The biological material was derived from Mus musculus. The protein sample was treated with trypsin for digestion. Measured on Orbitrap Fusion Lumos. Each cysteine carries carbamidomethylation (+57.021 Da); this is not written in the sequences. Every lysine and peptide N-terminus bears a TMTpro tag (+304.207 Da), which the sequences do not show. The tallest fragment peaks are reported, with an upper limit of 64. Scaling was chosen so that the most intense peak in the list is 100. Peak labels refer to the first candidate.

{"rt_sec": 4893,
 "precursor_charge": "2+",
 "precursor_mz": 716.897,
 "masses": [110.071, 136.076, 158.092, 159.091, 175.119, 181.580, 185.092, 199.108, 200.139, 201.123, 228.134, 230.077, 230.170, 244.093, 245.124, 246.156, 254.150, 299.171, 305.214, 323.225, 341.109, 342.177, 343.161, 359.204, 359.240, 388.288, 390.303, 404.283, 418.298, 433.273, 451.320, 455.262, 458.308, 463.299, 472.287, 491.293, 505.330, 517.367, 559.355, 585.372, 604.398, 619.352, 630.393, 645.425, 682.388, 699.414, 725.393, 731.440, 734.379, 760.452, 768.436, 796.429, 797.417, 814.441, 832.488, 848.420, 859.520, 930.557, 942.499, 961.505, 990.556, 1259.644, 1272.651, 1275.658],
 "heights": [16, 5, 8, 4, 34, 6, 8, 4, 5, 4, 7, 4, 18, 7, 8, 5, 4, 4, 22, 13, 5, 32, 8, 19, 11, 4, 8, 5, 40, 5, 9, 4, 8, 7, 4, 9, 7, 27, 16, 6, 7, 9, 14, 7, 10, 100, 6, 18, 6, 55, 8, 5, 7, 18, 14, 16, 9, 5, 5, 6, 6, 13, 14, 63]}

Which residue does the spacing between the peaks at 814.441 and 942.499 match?
The interval measures 128.058 and matches glutamine (Q), residue mass 128.059.

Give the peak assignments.
175.119 y_1
359.204 y_3
472.287 y_4
585.372 y_5
699.414 y_6
814.441 y_7
942.499 y_8
491.293 b_1
619.352 b_2
734.379 b_3
848.420 b_4
961.505 b_5
158.092 y_1-17
245.124 y_2-17
342.177 y_3-17
455.262 y_4-17
228.134 y_4-17^2+
682.388 y_6-17
796.429 y_7-18
797.417 y_7-17
463.299 a_1
343.161 internal N[+0.9840]NL
159.091 imm W
305.214 tag ion

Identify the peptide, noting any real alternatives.
WQN[+0.9840]NLLPSR (0.99)

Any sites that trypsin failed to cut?
Zero.

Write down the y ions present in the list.
y1, y3, y4, y5, y6, y7 and y8.

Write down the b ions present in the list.
b1, b2, b3, b4 and b5.